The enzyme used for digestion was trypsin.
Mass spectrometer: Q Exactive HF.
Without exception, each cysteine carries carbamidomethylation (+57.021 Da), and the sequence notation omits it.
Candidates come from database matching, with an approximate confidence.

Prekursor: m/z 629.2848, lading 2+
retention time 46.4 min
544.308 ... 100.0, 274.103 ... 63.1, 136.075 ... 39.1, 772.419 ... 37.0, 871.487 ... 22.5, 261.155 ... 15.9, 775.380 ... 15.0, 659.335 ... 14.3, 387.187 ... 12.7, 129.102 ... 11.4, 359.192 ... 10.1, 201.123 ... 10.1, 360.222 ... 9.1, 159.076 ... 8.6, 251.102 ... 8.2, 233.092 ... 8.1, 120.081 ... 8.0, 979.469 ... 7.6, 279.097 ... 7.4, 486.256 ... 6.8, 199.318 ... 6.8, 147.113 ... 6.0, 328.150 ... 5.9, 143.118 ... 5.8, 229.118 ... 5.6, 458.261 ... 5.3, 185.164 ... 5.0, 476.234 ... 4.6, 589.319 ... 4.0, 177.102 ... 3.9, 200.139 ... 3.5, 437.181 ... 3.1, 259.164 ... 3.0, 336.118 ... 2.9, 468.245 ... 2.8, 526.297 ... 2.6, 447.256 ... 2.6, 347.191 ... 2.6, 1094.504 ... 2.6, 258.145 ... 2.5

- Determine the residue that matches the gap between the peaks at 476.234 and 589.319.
  The observed gap, 113.085, agrees with the residue mass of leucine or isoleucine (L/I), 113.084.

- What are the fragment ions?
  147.113 = y1 | 347.191 = y3 | 476.234 = y4 | 589.319 = y5 | 775.380 = y7 | 979.469 = y9 | 1094.504 = y10 | 279.097 = b2 | 336.118 = b3 | 129.102 = y1-H2O | 258.145 = y2-H2O | 251.102 = a2 | 120.081 = immonium F | 136.075 = immonium Y

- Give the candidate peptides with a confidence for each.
  1. YDGFGEIEAEK (confidence 0.99)
Looks chimeric with: TGDLVIDPSVGGK (2+), giving 159.076 = b2 | 261.155 = y3 | 274.103 = b3 | 360.222 = y4 | 387.187 = b4 | 447.256 = y5 | 486.256 = b5 | 544.308 = y6 | 659.335 = y7 | 772.419 = y8 | 871.487 = y9